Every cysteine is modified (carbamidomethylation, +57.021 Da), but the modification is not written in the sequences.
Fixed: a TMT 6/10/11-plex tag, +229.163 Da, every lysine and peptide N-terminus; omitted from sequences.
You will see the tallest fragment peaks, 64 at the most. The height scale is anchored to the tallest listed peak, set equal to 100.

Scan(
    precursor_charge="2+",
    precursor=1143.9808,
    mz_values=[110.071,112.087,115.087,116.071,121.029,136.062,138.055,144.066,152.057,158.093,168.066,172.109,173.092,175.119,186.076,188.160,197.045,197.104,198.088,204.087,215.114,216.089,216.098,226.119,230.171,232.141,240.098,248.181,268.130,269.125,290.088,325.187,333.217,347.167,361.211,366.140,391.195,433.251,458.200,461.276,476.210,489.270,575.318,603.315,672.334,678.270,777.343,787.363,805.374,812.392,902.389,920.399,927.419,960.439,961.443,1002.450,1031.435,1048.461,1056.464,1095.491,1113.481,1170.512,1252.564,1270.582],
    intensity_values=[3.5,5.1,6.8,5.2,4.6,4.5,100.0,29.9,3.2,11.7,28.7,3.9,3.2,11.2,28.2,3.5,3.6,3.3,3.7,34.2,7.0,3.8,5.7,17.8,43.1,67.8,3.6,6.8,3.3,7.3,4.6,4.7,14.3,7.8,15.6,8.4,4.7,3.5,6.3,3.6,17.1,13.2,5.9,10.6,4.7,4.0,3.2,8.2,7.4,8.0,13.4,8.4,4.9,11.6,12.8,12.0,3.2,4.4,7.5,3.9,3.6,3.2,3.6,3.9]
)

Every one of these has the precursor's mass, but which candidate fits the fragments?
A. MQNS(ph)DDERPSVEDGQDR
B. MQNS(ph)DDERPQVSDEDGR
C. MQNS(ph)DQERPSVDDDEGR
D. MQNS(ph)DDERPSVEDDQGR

B

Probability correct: 0.99
Marked peaks:
175.119,y1
232.141,y2
347.167,y3
476.210,y4
678.270,y6
777.343,y7
1002.450,y9
361.211,b1
489.270,b2
603.315,b3
158.093,y1-NH3
215.114,y2-NH3
458.200,y4-H2O
672.334,b4-H3PO4
787.363,b5-H3PO4
902.389,b6-H3PO4
1031.435,b7-H3PO4
333.217,a1
461.276,a2
575.318,a3
325.187,internal PQV
112.087,imm(R-NH3)
230.171,cleaved tag